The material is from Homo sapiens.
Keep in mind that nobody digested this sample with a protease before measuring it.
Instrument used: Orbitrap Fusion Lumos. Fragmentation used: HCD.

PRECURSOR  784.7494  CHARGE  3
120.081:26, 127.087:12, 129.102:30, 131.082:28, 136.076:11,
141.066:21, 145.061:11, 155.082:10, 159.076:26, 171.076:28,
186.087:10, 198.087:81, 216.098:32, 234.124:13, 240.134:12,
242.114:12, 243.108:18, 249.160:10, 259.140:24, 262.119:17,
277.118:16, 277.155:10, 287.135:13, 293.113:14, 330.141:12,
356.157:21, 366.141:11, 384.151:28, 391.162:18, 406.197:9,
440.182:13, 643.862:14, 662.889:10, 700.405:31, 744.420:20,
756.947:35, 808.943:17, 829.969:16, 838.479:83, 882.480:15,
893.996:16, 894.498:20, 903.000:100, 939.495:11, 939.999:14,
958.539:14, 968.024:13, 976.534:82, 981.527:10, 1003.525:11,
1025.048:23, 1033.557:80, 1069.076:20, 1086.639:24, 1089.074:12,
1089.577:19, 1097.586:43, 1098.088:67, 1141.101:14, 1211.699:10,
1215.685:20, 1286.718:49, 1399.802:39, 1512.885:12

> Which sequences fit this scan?
ASGANFEYIIAEKRGKNNTVGL 0.99

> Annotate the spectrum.
imm. F (120.081), a(2) (131.082), imm. Y (136.076), b(2)-H2O (141.066), int SG (145.061), b(2) (159.076), int AN (186.087), b(3)-H2O (198.087), b(3) (216.098), int NF-CO (234.124), int GAN (243.108), int YI-CO (249.160), a(4) (259.140), int NF (262.119), int FE (277.118), int YI (277.155), b(4) (287.135), int EY (293.113), int NNT (330.141), b(5)-NH3 (384.151), int NFE (391.162), int EYI (406.197), int FEY (440.182), y(12)²⁺ (643.862), y(13)²⁺ (700.405), y(14)²⁺ (756.947), y(15)-NH3²⁺ (829.969), y(15)²⁺ (838.479), y(16)-H2O²⁺ (893.996), y(16)-H2O²⁺ iso1 (894.498), y(16)²⁺ (903.000), y(9) (958.539), y(17)-NH3²⁺ (968.024), y(17)²⁺ (976.534), y(18)-NH3²⁺ (1025.048), y(18)²⁺ (1033.557), y(19)²⁺ (1069.076), y(10) (1086.639), y(20)-NH3²⁺ (1089.074), y(20)-NH3²⁺ iso1 (1089.577), y(20)²⁺ (1097.586), y(20)²⁺ iso1 (1098.088), y(21)²⁺ (1141.101), y(11) (1215.685), y(12) (1286.718), y(13) (1399.802), y(14) (1512.885)

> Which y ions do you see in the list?
y9, y10, y11, y12, y13, y14, y15, y16, y17, y18, y19, y20 and y21.